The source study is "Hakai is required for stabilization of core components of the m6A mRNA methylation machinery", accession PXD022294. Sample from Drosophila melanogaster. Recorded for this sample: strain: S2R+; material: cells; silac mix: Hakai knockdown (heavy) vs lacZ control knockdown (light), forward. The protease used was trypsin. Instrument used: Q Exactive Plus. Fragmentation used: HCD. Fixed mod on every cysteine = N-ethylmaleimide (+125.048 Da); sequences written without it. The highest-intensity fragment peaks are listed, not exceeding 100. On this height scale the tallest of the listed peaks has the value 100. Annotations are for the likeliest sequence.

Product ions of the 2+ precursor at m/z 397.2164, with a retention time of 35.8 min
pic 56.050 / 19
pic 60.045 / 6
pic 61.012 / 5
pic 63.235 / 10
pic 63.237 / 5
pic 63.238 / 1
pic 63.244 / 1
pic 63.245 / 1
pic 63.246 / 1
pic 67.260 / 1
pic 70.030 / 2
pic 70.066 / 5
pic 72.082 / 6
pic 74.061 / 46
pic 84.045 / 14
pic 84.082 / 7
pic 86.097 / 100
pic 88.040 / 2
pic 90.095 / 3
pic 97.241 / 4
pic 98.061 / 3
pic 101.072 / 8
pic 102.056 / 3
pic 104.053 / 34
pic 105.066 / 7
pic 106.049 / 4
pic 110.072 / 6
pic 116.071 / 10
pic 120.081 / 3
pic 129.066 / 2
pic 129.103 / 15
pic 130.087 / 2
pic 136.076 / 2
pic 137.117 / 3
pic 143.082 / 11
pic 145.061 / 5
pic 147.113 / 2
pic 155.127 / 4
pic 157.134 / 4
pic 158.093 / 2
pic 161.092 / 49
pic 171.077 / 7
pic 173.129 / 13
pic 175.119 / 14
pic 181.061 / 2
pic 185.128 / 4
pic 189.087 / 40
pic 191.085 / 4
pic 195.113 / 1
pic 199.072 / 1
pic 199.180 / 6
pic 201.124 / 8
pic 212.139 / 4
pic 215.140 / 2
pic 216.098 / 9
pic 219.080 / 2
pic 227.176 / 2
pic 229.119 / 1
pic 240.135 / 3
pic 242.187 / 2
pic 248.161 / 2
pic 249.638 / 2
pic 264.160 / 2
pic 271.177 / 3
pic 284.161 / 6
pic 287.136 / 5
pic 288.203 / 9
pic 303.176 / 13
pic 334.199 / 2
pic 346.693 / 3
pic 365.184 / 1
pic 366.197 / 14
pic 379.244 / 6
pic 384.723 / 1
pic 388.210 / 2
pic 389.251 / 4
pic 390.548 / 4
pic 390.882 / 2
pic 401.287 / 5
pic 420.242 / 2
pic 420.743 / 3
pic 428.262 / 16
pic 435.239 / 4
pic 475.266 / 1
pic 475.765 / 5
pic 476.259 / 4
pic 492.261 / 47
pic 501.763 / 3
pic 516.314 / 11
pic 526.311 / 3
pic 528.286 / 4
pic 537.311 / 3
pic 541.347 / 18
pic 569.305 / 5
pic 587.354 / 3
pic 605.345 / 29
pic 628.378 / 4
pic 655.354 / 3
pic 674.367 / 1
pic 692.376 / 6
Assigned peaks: 175.119 -> y1 +R; 288.203 -> y2 +L; 435.239 -> y3 +M(+15.99); 492.261 -> y4 +G; 605.345 -> y5 +L; 303.176 -> y5++; 692.376 -> y6 +S; 346.693 -> y6++; 189.087 -> b2 +TS; 158.093 -> y1-NH3; 271.177 -> y2-NH3; 428.262 -> y4-CH4SO; 541.347 -> y5-CH4SO; 628.378 -> y6-CH4SO; 674.367 -> y6-H2O; 171.077 -> b2-H2O; 284.161 -> b3-H2O; 74.061 -> a1; 161.092 -> a2; 388.210 -> parent-H2O++; 173.129 -> int SL-CO; 201.124 -> int SL; 60.045 -> imm(S); 86.097 -> imm(L/I); 104.053 -> imm(M)
Proposed peptide: TSLGM(+15.99)LR - 99%
Modifications: oxidation on M5
Calculated monoisotopic mass: 792.4164 Da
Backbone bonds with an ion: 6 of 6
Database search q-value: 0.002
Protein's organism: Drosophila melanogaster
Measured neutral mass: 792.418 Da
Order not shown by the fragments: none